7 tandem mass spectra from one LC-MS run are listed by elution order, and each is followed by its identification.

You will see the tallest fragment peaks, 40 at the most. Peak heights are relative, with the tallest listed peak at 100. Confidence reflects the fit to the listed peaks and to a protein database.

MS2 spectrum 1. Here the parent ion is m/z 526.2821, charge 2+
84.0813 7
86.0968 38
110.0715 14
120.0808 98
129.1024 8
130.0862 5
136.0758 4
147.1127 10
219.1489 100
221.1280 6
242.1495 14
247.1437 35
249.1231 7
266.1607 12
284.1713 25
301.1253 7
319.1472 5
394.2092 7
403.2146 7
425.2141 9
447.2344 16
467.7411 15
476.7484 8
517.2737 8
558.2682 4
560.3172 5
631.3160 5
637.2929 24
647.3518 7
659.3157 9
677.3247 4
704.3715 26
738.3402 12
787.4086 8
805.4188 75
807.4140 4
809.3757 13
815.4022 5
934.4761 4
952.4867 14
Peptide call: VFTGSIYHK
Confidence: 0.99
Molecular formula: C50H74N12O13
Marked peaks:
84.0813 7 imm K-NH3
86.0968 38 imm L/I
110.0715 14 imm H
120.0808 98 imm F
129.1024 8 y1-H2O
130.0862 5 y1-NH3
136.0758 4 imm Y
147.1127 10 y1
219.1489 100 a2
221.1280 6 int. FT-CO
242.1495 14 ?
247.1437 35 b2
249.1231 7 int. FT
266.1607 12 y2-H2O
284.1713 25 y2
301.1253 7 ?
319.1472 5 ?
394.2092 7 y7-H2O++
403.2146 7 y7++
425.2141 9 ?
447.2344 16 y3
467.7411 15 y8-H2O++
476.7484 8 y8++
517.2737 8 precursor-H2O++
558.2682 4 ?
560.3172 5 y4
631.3160 5 ?
637.2929 24 ?
647.3518 7 y5
659.3157 9 ?
677.3247 4 ?
704.3715 26 y6
738.3402 12 ?
787.4086 8 y7-H2O
805.4188 75 y7
807.4140 4 ?
809.3757 13 ?
815.4022 5 ?
934.4761 4 y8-H2O
952.4867 14 y8

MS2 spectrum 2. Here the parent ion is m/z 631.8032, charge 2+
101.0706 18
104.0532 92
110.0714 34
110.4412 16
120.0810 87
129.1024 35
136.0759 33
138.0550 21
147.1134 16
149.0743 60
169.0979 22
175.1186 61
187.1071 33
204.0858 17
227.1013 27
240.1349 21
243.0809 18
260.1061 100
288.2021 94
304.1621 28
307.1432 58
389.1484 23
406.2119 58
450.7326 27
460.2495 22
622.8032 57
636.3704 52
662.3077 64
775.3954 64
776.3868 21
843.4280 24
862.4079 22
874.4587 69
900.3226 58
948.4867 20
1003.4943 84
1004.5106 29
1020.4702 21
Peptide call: MQEVLTQEER
Confidence: 0.99
Molecular formula: C51H87N15O20S
Marked peaks:
101.0706 18 imm Q
104.0532 92 imm M
110.0714 34 ?
110.4412 16 ?
120.0810 87 ?
129.1024 35 ?
136.0759 33 ?
138.0550 21 ?
147.1134 16 ?
149.0743 60 ?
169.0979 22 ?
175.1186 61 y1
187.1071 33 ?
204.0858 17 ?
227.1013 27 ?
240.1349 21 ?
243.0809 18 b2-NH3
260.1061 100 b2
288.2021 94 ?
304.1621 28 y2
307.1432 58 ?
389.1484 23 b3
406.2119 58 ?
450.7326 27 ?
460.2495 22 ?
622.8032 57 precursor-H2O++
636.3704 52 ?
662.3077 64 y5
775.3954 64 y6
776.3868 21 ?
843.4280 24 ?
862.4079 22 ?
874.4587 69 y7
900.3226 58 ?
948.4867 20 ?
1003.4943 84 y8
1004.5106 29 ?
1020.4702 21 ?

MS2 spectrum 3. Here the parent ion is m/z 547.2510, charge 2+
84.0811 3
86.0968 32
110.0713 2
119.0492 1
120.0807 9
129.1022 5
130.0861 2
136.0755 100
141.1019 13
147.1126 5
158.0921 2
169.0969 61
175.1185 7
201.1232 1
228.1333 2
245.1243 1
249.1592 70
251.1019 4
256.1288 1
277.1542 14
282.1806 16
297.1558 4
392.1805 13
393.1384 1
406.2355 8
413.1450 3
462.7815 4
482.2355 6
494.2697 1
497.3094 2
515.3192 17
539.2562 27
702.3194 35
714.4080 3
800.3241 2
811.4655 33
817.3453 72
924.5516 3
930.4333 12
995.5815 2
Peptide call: YLDYGGYSR
Confidence: 0.99
Molecular formula: C50H68N12O16
Marked peaks:
84.0811 3 ?
86.0968 32 imm L/I
110.0713 2 ?
119.0492 1 ?
120.0807 9 ?
129.1022 5 ?
130.0861 2 ?
136.0755 100 imm Y
141.1019 13 ?
147.1126 5 ?
158.0921 2 y1-NH3
169.0969 61 ?
175.1185 7 y1
201.1232 1 ?
228.1333 2 ?
245.1243 1 y2-NH3
249.1592 70 a2
251.1019 4 int. YS
256.1288 1 ?
277.1542 14 b2
282.1806 16 ?
297.1558 4 ?
392.1805 13 b3
393.1384 1 int. DYGG
406.2355 8 ?
413.1450 3 ?
462.7815 4 ?
482.2355 6 y4
494.2697 1 ?
497.3094 2 ?
515.3192 17 ?
539.2562 27 y5
702.3194 35 y6
714.4080 3 ?
800.3241 2 y7-NH3
811.4655 33 ?
817.3453 72 y7
924.5516 3 ?
930.4333 12 y8
995.5815 2 ?

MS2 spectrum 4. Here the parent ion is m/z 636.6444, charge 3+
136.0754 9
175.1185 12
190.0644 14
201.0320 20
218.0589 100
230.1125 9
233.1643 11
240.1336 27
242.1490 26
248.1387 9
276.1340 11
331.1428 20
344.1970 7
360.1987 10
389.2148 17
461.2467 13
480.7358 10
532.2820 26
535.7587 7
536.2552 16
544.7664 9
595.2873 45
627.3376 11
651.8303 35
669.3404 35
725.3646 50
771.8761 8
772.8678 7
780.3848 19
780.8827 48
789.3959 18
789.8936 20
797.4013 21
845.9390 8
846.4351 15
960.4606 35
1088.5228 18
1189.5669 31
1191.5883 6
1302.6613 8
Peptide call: GC[Carbamidomethyl]IQFITQYQHATGQR
Confidence: 0.99
Molecular formula: C82H126N26O25S
Marked peaks:
136.0754 9 imm Y
175.1185 12 y1
190.0644 14 a2
201.0320 20 ?
218.0589 100 b2
230.1125 9 int. TQ
233.1643 11 ?
240.1336 27 ?
242.1490 26 int. IQ
248.1387 9 int. QF-CO
276.1340 11 int. QF
331.1428 20 b3
344.1970 7 ?
360.1987 10 y3
389.2148 17 int. IQF
461.2467 13 y4
480.7358 10 y8++
532.2820 26 y5
535.7587 7 y9-H2O++
536.2552 16 y9-NH3++
544.7664 9 y9++
595.2873 45 y10++
627.3376 11 ?
651.8303 35 y11++
669.3404 35 y6
725.3646 50 y12++
771.8761 8 ?
772.8678 7 ?
780.3848 19 ?
780.8827 48 y13-NH3++
789.3959 18 y13++
789.8936 20 y13++ 13C
797.4013 21 y7
845.9390 8 y14++
846.4351 15 y14++ 13C
960.4606 35 y8
1088.5228 18 y9
1189.5669 31 y10
1191.5883 6 ?
1302.6613 8 y11

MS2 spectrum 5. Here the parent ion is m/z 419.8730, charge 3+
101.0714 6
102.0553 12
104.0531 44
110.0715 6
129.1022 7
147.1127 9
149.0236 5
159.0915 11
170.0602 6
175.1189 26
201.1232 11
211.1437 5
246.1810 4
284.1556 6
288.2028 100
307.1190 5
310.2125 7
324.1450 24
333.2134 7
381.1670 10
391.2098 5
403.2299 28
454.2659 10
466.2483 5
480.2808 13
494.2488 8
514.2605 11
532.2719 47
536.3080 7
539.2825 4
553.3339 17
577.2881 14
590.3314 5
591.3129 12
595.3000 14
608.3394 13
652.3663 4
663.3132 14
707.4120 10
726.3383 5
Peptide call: WHGLTMEDIR
Confidence: 0.99
Molecular formula: C55H84N16O16S
Marked peaks:
101.0714 6 ?
102.0553 12 imm E
104.0531 44 imm M
110.0715 6 imm H
129.1022 7 ?
147.1127 9 ?
149.0236 5 ?
159.0915 11 imm W
170.0602 6 ?
175.1189 26 y1
201.1232 11 ?
211.1437 5 ?
246.1810 4 ?
284.1556 6 ?
288.2028 100 y2
307.1190 5 ?
310.2125 7 ?
324.1450 24 b2
333.2134 7 ?
381.1670 10 b3
391.2098 5 ?
403.2299 28 y3
454.2659 10 ?
466.2483 5 ?
480.2808 13 ?
494.2488 8 b4
514.2605 11 y4-H2O
532.2719 47 y4
536.3080 7 ?
539.2825 4 ?
553.3339 17 ?
577.2881 14 b5-H2O
590.3314 5 ?
591.3129 12 ?
595.3000 14 b5
608.3394 13 ?
652.3663 4 ?
663.3132 14 y5
707.4120 10 ?
726.3383 5 b6
Likely co-fragmented peptide: DKPLVVQFSVK, 3+, precursor 420.58. Ions: 147.11 = y1, 246.18 = y2, 333.21 = y3, 454.27 = b4, 480.28 = y4, 553.33 = b5, 608.34 = y5, 707.41 = y6

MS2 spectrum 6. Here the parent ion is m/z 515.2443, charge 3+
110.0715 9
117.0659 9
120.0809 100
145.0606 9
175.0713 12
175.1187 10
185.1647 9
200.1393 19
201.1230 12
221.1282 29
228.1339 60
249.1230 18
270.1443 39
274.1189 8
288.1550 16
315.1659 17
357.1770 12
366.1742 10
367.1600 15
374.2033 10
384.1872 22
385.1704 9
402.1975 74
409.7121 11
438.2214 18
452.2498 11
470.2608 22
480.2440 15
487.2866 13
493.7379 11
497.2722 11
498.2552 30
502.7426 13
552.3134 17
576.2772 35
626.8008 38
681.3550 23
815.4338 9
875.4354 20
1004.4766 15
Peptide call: GSFTFEGHEYTLR
Confidence: 0.99
Molecular formula: C70H98N18O22
Marked peaks:
110.0715 9 imm H
117.0659 9 a2
120.0809 100 imm F
145.0606 9 b2
175.0713 12 ?
175.1187 10 y1
185.1647 9 ?
200.1393 19 ?
201.1230 12 ?
221.1282 29 int. FT-CO
228.1339 60 ?
249.1230 18 int. FT
270.1443 39 ?
274.1189 8 b3-H2O
288.1550 16 ?
315.1659 17 ?
357.1770 12 ?
366.1742 10 ?
367.1600 15 ?
374.2033 10 ?
384.1872 22 ?
385.1704 9 ?
402.1975 74 ?
409.7121 11 y6++
438.2214 18 y7++
452.2498 11 ?
470.2608 22 ?
480.2440 15 ?
487.2866 13 ?
493.7379 11 y8-H2O++
497.2722 11 ?
498.2552 30 ?
502.7426 13 y8++
552.3134 17 y4
576.2772 35 y9++
626.8008 38 y10++
681.3550 23 y5
815.4338 9 ?
875.4354 20 y7
1004.4766 15 y8

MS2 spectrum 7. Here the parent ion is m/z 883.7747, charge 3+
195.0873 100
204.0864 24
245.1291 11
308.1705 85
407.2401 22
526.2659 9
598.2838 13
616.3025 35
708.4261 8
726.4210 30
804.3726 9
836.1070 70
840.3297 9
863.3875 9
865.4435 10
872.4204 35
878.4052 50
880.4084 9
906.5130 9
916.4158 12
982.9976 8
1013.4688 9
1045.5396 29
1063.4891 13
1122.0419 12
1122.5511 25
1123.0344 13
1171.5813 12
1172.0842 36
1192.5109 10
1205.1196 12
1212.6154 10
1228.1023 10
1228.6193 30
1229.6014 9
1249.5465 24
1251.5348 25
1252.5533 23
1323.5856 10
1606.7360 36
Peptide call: GHLVTLWVHPFLGPGC[Carbamidomethyl]PPNMYEK
Confidence: 0.90
Molecular formula: C124H181N31O30S2
Marked peaks:
195.0873 100 b2
204.0864 24 ?
245.1291 11 int. PF
308.1705 85 b3
407.2401 22 b4
526.2659 9 ?
598.2838 13 ?
616.3025 35 ?
708.4261 8 ?
726.4210 30 ?
804.3726 9 ?
836.1070 70 ?
840.3297 9 ?
863.3875 9 y15-H2O++
865.4435 10 ?
872.4204 35 ?
878.4052 50 y7
880.4084 9 ?
906.5130 9 b8
916.4158 12 ?
982.9976 8 ?
1013.4688 9 ?
1045.5396 29 ?
1063.4891 13 ?
1122.0419 12 y19++
1122.5511 25 y19++ 13C
1123.0344 13 ?
1171.5813 12 y20++
1172.0842 36 ?
1192.5109 10 y10
1205.1196 12 ?
1212.6154 10 ?
1228.1023 10 ?
1228.6193 30 ?
1229.6014 9 ?
1249.5465 24 ?
1251.5348 25 ?
1252.5533 23 ?
1323.5856 10 ?
1606.7360 36 y14

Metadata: Organism: Nezara viridula. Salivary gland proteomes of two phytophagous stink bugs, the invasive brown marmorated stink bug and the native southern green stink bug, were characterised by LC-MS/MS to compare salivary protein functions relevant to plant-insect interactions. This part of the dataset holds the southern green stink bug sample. Digest: trypsin. Spectrometer: Q Exactive Plus.